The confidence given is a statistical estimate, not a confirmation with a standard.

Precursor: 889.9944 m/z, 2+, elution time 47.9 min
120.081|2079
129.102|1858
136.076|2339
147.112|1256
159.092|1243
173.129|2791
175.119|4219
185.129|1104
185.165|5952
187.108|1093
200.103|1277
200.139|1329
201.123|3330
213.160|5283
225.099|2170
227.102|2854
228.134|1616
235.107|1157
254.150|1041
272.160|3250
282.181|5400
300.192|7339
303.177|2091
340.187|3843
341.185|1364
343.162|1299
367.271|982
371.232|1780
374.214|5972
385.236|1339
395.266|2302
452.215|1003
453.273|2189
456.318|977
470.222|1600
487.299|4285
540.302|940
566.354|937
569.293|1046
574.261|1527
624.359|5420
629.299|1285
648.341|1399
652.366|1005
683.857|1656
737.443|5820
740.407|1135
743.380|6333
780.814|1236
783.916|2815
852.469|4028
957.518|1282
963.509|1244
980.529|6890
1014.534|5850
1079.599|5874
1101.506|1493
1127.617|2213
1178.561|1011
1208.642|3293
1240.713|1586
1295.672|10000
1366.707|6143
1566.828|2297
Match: LVSLASEVQDLHLAQR
Estimated confidence: 99%
Alternatives: none in contention
PTMs: none | Molecular formula: C77H131N23O25 | Precursor error: +3.1 ppm | Matched intensity: 69% | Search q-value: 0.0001
Peak labels:
120.081|2079 (?)
129.102|1858 (?)
136.076|2339 (?)
147.112|1256 (?)
159.092|1243 (?)
173.129|2791 (internal SL-CO)
175.119|4219 (y1)
185.129|1104 (internal LA)
185.165|5952 (a2)
187.108|1093 (internal VS)
200.103|1277 (internal AQ)
200.139|1329 (internal VQ-CO)
201.123|3330 (internal SL)
213.160|5283 (b2)
225.099|2170 (?)
227.102|2854 (?)
228.134|1616 (internal VQ)
235.107|1157 (?)
254.150|1041 (internal SLA-H2O)
272.160|3250 (internal SLA)
282.181|5400 (b3-H2O)
300.192|7339 (b3)
303.177|2091 (y2)
340.187|3843 (?)
341.185|1364 (?)
343.162|1299 (internal VQD)
367.271|982 (?)
371.232|1780 (internal VSLA)
374.214|5972 (y3)
385.236|1339 (?)
395.266|2302 (b4-H2O)
452.215|1003 (?)
453.273|2189 (?)
456.318|977 (?)
470.222|1600 (?)
487.299|4285 (y4)
540.302|940 (y9++)
566.354|937 (?)
569.293|1046 (?)
574.261|1527 (?)
624.359|5420 (y5)
629.299|1285 (?)
648.341|1399 (y11++)
652.366|1005 (?)
683.857|1656 (y12++)
737.443|5820 (y6)
740.407|1135 (y13++)
743.380|6333 (?)
780.814|1236 (?)
783.916|2815 (y14++)
852.469|4028 (y7)
957.518|1282 (?)
963.509|1244 (y8-NH3)
980.529|6890 (y8)
1014.534|5850 (?)
1079.599|5874 (y9)
1101.506|1493 (?)
1127.617|2213 (?)
1178.561|1011 (?)
1208.642|3293 (y10)
1240.713|1586 (?)
1295.672|10000 (y11)
1366.707|6143 (y12)
1566.828|2297 (y14)

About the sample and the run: The biological material was derived from Homo sapiens. Sample conditions: strain: HBMEC (human brain microvascular endothelial cells). Enzymatic digestion was performed using trypsin. Acquisition details: instrument Q Exactive HF, fragmentation HCD.